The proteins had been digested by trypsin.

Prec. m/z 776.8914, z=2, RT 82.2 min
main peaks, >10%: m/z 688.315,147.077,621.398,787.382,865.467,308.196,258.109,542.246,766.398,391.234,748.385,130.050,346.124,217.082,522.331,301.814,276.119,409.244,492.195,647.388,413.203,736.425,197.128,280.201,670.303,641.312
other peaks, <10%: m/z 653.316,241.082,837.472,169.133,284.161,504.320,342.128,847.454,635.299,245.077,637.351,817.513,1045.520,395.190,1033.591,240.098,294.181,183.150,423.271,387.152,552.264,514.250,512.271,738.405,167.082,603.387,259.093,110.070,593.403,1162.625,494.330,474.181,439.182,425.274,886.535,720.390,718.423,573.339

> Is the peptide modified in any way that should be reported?
No, nothing to report.

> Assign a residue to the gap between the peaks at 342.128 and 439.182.
The spacing comes out at 97.054. That corresponds to proline (P), residue mass 97.053.

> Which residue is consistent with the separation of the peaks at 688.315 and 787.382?
The gap comes to 99.067. The residue that fits is valine (V), residue mass 99.068.

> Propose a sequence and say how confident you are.
DEPPITIVPVSEEQ [99%]

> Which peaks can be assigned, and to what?
130.050 -> y1-NH3+; 147.077 -> y1+; 169.133 -> VP-CO internal; 197.128 -> VP internal; 217.082 -> a2+; 245.077 -> b2+; 258.109 -> y2-H2O+; 259.093 -> y2-NH3+; 276.119 -> y2+; 284.161 -> PVS internal; 308.196 -> PPI internal; 342.128 -> b3+; 346.124 -> SEE internal; 387.152 -> y3-H2O+; 409.244 -> PPIT internal; 413.203 -> PVSE internal; 425.274 -> PITI internal; 439.182 -> b4+; 474.181 -> y4-H2O+; 492.195 -> y4+; 522.331 -> PPITI internal; 542.246 -> PVSEE internal; 552.264 -> b5+; 621.398 -> PPITIV internal; 635.299 -> b6-H2O+; 653.316 -> b6+; 670.303 -> y6-H2O+; 688.315 -> y6+; 738.405 -> a7+; 748.385 -> b7-H2O+; 766.398 -> b7+; 787.382 -> y7+; 837.472 -> a8+; 847.454 -> b8-H2O+; 865.467 -> b8+

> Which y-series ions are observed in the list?
y1, y2, y4, y6 and y7.

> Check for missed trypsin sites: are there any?
No, none.